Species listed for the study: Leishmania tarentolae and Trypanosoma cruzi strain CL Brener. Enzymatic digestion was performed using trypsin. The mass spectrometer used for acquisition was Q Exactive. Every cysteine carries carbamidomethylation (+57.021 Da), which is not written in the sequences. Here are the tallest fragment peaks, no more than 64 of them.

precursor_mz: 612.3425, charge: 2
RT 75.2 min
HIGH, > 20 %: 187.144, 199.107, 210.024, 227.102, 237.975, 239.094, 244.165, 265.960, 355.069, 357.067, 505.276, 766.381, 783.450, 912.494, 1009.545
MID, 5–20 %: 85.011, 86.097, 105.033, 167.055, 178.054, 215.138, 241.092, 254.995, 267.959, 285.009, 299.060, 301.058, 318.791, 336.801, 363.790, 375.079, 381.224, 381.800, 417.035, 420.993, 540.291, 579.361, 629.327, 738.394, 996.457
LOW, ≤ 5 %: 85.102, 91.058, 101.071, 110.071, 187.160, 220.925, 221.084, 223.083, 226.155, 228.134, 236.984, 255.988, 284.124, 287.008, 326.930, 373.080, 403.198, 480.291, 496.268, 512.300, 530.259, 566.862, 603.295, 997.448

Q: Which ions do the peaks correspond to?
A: 244.165 -> y2 +PK, 381.224 -> y3 +H, 480.291 -> y4 +V, 579.361 -> y5 +V, 783.450 -> y7 +GF, 912.494 -> y8 +E, 1009.545 -> y9 +P, 505.276 -> y9++, 215.138 -> b2 +TL, 226.155 -> y2-H2O, 496.268 -> y9-H2O++, 187.144 -> a2, 284.124 -> internal-PEG, 530.259 -> internal-PEGFV, 629.327 -> internal-PEGFVV, 86.097 -> imm(L/I), 110.071 -> imm(H)

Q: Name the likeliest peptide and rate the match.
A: TLPEGFVVHPK
Confidence in the match: high, 99%

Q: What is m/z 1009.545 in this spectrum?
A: m/z 1009.545: y9, the last 9 residues (PEGFVVHPK), charge 1+.

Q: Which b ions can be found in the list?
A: b2.

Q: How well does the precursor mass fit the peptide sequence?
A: Expected m/z 612.3428; deviation -0.5 ppm.